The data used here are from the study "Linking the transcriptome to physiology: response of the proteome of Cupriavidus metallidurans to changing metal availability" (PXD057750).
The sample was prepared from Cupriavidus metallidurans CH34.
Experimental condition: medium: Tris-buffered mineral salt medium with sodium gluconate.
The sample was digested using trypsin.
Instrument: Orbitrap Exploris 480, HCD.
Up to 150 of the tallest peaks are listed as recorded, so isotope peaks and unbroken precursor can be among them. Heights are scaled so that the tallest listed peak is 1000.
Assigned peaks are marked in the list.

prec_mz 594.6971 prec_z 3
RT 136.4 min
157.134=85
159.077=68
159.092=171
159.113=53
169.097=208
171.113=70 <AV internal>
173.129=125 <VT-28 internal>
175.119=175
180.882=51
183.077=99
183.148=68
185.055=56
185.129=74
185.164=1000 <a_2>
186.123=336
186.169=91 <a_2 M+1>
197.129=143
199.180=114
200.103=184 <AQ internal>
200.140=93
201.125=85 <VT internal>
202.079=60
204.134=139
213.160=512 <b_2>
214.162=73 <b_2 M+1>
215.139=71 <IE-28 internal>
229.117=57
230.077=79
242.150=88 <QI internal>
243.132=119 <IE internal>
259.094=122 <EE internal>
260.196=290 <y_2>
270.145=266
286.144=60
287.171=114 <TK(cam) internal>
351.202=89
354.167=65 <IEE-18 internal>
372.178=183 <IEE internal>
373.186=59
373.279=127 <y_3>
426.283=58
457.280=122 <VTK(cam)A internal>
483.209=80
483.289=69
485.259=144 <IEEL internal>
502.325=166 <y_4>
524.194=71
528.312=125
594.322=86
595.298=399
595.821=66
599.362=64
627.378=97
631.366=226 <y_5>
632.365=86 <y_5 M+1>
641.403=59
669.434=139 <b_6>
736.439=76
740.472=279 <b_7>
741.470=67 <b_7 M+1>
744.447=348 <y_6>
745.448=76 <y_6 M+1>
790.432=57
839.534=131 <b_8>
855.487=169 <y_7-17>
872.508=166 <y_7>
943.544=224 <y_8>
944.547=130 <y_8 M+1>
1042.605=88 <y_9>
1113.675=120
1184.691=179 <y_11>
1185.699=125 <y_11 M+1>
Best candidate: VLVTK(cam)AAVAQIEELLK
Reliability: 70%
Neutral mass: 1781.069 Da